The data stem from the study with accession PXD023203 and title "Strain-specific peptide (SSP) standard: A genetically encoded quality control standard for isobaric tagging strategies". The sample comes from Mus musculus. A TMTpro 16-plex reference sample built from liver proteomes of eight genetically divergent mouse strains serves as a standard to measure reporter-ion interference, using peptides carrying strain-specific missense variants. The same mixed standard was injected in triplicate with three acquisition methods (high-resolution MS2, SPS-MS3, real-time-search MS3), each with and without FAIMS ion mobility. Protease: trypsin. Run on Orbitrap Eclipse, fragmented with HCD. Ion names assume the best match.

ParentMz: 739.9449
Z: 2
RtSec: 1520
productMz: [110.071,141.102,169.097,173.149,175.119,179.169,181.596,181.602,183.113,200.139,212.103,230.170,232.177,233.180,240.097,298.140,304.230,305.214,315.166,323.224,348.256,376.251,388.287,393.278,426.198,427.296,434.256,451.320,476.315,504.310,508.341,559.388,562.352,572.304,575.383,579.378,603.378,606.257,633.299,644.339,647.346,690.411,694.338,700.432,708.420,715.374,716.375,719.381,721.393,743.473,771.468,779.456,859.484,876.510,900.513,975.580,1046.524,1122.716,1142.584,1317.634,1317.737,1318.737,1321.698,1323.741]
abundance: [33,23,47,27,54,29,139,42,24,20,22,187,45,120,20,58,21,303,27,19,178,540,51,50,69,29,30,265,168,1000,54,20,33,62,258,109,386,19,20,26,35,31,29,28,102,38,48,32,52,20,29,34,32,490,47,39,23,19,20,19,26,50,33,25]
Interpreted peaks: 451.320 y1 +K[TMTpro], 579.378 y2 +Q, 708.420 y3 +E, 779.456 y4 +A, 876.510 y5 +P, 975.580 y6 +V, 376.251 b1 +[TMTpro]-A, 504.310 b2 +Q, 603.378 b3 +V, 700.432 b4 +P, 771.468 b5 +A, 900.513 b6 +E, 562.352 y2-17, 690.411 y3-18, 859.484 y5-17, 348.256 a1, 476.315 a2, 575.383 a3, 743.473 a5, 141.102 int PA-28, 169.097 int PA, 298.140 int PAE, 426.198 int PAEQ, 305.214 cleaved tag
Candidates, best first:
1. [TMTpro]-AQVPAEQK[TMTpro] (prob. 99%)
Modifications: a TMTpro tag on the N-terminus and a TMTpro tag on K8
Elemental formula: C53[13C]14H113N13[15N]4O19
Mass error: +0.2 ppm
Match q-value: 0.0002
From protein: Sulfite oxidase, mitochondrial (Suox, Q8R086)
Position in protein: 496-503
Organism: Mus musculus
Neutral mass: 1477.875 Da
Residues whose order the peaks leave open: none